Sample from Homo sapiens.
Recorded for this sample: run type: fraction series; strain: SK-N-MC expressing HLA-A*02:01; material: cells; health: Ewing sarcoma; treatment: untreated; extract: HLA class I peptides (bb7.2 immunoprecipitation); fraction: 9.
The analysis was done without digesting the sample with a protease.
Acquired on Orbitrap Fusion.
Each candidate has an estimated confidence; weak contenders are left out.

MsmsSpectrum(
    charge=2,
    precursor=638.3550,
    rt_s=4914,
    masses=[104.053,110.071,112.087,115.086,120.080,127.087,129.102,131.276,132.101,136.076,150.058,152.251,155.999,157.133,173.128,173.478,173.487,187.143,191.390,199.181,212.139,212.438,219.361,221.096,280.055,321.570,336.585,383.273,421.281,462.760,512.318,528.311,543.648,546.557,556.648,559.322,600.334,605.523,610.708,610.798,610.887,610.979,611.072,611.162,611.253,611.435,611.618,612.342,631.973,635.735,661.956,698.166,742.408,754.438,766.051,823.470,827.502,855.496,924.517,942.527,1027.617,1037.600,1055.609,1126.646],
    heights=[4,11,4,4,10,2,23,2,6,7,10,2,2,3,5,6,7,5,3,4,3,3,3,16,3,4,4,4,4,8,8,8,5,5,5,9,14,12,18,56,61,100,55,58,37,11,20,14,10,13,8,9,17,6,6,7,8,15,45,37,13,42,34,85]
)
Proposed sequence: RLIEETISIAM, 99%
Molecular formula: C55H98N14O18S; Theoretical neutral mass: 1274.6904 Da; Share of listed intensity explained: 35%; Bonds covered: 7 of 10; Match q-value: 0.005; Measured neutral mass: 1274.695 Da
Fragment annotation:
| m/z | ion |
|---|---|
| 150.058 | y1 |
| 221.096 | y2 |
| 383.273 | b3 |
| 512.318 | b4 |
| 742.408 | b6 |
| 855.496 | b7 |
| 942.527 | b8 |
| 1055.609 | b9 |
| 528.311 | b9^2 |
| 1126.646 | b10 |
| 924.517 | b8-H2O |
| 462.760 | b8-H2O^2 |
| 1037.600 | b9-H2O |
| 827.502 | a7 |
| 1027.617 | a9 |
| 104.053 | immonium M |
| 112.087 | immonium R-NH3 |